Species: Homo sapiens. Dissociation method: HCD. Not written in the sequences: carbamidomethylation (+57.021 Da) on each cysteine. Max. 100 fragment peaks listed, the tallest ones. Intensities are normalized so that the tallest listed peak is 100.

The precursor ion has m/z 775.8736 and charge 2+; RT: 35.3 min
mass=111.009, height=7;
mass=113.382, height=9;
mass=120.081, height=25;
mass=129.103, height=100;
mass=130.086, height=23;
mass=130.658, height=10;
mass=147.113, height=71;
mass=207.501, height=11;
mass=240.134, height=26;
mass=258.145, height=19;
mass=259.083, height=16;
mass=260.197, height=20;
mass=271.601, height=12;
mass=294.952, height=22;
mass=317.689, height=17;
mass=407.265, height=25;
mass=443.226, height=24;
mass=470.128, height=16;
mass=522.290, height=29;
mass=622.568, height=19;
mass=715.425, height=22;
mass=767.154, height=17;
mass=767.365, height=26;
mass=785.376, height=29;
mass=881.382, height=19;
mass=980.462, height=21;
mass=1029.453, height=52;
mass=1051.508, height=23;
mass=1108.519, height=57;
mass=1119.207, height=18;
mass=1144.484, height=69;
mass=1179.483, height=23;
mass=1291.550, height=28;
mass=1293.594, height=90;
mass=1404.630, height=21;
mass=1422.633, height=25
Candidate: KEGGAGAVDEDDFIK
Confidence: near certain, 99%
Modifications: none
Monoisotopic mass: 1549.7260 Da
From protein: CLIP-associating protein 2 (CLASP2, O75122)
Position in protein: 58-72
Organism: Homo sapiens
Precursor neutral mass: 1549.733 Da
Order not shown by the fragments: G3-A5, E10-D11
Assignments: imm(F) at 120.081, y(1)-18 at 129.103, y(1)-17 at 130.086, y(1) at 147.113, b(2)-18 at 240.134, b(2) at 258.145, y(2) at 260.197, y(3) at 407.265, b(5) at 443.226, y(4) at 522.290, prec-17^2 at 767.365, b(9) at 785.376, y(7) at 881.382, y(8) at 980.462, b(11) at 1029.453, y(9) at 1051.508, y(10) at 1108.519, b(12) at 1144.484, b(13) at 1291.550, y(13) at 1293.594, b(14) at 1404.630, y(14) at 1422.633